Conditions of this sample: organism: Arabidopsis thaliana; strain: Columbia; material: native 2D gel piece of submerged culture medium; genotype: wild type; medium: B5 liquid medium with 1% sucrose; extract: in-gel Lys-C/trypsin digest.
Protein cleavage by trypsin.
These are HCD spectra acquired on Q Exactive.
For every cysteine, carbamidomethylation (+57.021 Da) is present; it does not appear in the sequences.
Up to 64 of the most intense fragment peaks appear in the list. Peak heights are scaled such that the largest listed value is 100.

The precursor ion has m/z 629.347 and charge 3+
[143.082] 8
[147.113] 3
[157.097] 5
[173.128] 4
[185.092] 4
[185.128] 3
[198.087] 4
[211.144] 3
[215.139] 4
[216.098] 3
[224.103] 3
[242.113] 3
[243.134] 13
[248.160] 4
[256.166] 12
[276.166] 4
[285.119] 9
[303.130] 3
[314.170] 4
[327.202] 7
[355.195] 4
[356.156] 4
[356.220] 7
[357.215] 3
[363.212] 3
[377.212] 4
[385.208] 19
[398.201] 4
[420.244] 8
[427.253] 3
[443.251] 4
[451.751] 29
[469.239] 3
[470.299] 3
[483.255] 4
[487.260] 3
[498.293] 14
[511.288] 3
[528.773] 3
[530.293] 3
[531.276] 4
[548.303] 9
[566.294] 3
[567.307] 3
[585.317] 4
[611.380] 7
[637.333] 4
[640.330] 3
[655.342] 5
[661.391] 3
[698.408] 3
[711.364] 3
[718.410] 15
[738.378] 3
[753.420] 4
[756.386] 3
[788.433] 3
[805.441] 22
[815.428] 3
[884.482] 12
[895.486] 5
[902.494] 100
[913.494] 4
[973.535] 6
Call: AAIEILSNTAPSGIQTATK - firm
Mods: none | Formula: C81H140N22O29 | Calculated mass: 1885.0157 Da | Share of listed intensity explained: 82% | Bond coverage: 15 of 18 | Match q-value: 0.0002 | Measured neutral mass: 1885.019 Da
Fragment annotation:
143.082 b2
147.113 y1
157.097 int(PS-CO)
185.092 int(PS)
185.128 int(AI)
198.087 int(NT-H2O)
215.139 int(IE-CO)
216.098 int(NT)
224.103 int(PSG-H2O)
242.113 int(PSG)
243.134 int(IE)
248.160 y2
256.166 b3
285.119 int(SNT-H2O)
303.130 int(SNT)
314.170 int(AIE)
355.195 int(PSGI)
356.220 int(IEI)
357.215 a4
385.208 b4
420.244 y4
427.253 int(AIEI)
443.251 int(EILS)
451.751 y9²⁺
470.299 a5
483.255 int(PSGIQ)
498.293 b5
530.293 y5-H2O
531.276 y5-NH3
548.303 y5
611.380 b6
661.391 y6
698.408 b7
718.410 y7
805.441 y8
884.482 y9-H2O
895.486 b9-H2O
902.494 y9
913.494 b9
973.535 y10